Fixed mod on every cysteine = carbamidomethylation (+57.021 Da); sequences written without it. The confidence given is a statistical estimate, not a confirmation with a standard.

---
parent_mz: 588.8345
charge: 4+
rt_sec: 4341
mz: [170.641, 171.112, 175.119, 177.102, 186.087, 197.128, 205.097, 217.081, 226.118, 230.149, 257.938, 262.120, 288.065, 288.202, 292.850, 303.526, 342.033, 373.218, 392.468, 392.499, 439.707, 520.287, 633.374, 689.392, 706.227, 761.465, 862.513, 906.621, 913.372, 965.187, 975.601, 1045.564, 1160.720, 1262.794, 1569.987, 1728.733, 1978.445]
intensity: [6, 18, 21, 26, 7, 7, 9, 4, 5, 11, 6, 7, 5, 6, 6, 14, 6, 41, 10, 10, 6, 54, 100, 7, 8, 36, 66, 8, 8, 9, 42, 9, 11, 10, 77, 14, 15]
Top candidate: AGFGLANEGFKTAIITKLFPTR 0.90
Mods: none
Formula: C110H174N28O29
Calculated monoisotopic mass: 2351.3002 Da
Intensity explained: 62%
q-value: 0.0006
Taxon: Schistosoma mansoni
Neutral mass: 2351.309 Da
Stretches of unproven order: A1-I14, P20-T21
Peak identities: y1 = 175.119, y3 = 373.218, y4 = 520.287, y5 = 633.374, y6 = 761.465, y7 = 862.513, y8 = 975.601, GL internal = 171.112, GF-CO internal = 177.102, AN internal = 186.087, GF internal = 205.097, KT internal = 230.149, GFG internal = 262.120

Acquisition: The specimen is from Schistosoma mansoni. The enzyme used for digestion was trypsin.